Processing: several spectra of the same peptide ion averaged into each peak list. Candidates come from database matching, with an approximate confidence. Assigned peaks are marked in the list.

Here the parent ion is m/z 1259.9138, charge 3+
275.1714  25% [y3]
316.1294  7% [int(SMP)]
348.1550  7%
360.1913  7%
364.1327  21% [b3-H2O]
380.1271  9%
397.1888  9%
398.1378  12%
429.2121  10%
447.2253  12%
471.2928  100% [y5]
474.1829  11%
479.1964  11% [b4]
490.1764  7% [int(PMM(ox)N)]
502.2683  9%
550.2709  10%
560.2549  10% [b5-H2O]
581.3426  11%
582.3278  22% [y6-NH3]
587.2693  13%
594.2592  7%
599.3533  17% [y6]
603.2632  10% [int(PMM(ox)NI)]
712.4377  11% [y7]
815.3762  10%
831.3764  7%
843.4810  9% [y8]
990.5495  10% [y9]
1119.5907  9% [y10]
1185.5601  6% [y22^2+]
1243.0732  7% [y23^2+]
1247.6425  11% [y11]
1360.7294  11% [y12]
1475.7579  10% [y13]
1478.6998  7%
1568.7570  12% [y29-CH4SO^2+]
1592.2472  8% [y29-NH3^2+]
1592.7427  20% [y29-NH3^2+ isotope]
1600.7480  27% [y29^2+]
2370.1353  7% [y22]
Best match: YSMPVPMM(ox)NIIN(deam)GGEHADN(deam)NVDIQEFMIQPVGAK
Certainty: 40%
Other contenders: YSMPVPMM(ox)NIIN(deam)GGEHADNN(deam)VDIQEFMIQPVGAK, probability 35%; YSM(ox)PVPMMN(deam)IIN(deam)GGEHADNNVDIQEFMIQPVGAK, probability 10%; none of these, probability 15%
Too few site-determining ions to place the modification firmly.
Protein: Enolase (eno, P0A6P9)

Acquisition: Sample source (organism): Escherichia coli. Fragmentation was done with HCD.